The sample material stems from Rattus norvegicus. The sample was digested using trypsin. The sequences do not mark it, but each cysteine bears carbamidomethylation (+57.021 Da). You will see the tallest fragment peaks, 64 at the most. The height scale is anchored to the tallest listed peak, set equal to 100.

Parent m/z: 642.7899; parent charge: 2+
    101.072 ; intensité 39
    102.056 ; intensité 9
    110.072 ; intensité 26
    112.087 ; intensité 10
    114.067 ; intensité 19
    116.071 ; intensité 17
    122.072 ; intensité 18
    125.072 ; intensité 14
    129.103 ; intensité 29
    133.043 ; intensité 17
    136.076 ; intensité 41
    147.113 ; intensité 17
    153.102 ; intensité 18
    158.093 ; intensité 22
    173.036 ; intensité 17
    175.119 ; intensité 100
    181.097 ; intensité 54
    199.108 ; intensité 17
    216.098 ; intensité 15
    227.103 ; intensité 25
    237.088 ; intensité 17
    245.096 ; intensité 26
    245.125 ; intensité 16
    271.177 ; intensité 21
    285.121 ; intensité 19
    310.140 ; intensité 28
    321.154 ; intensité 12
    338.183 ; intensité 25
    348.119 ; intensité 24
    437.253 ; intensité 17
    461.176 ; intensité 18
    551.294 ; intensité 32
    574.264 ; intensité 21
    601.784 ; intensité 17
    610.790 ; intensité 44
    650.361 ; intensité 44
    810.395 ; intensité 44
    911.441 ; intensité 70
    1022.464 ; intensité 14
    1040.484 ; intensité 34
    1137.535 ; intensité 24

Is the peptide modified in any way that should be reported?
Yes, list oxidation on M1.

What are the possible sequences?
1. M[Oxidation]PETCVNVYR (99%)

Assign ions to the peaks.
  175.119 y1
  338.183 y2
  437.253 y3
  551.294 y4
  650.361 y5
  810.395 y6
  911.441 y7
  1040.484 y8
  1137.535 y9
  245.096 b2
  158.093 y1-NH3
  321.154 y2-NH3
  1022.464 y8-H2O
  181.097 b2-CH4SO
  310.140 b3-CH4SO
  610.790 precursor-CH4SO 2+
  199.108 int. PE-CO
  227.103 int. PE
  102.056 immonium E
  112.087 immonium R-NH3
  133.043 immonium C(cam)
  136.076 immonium Y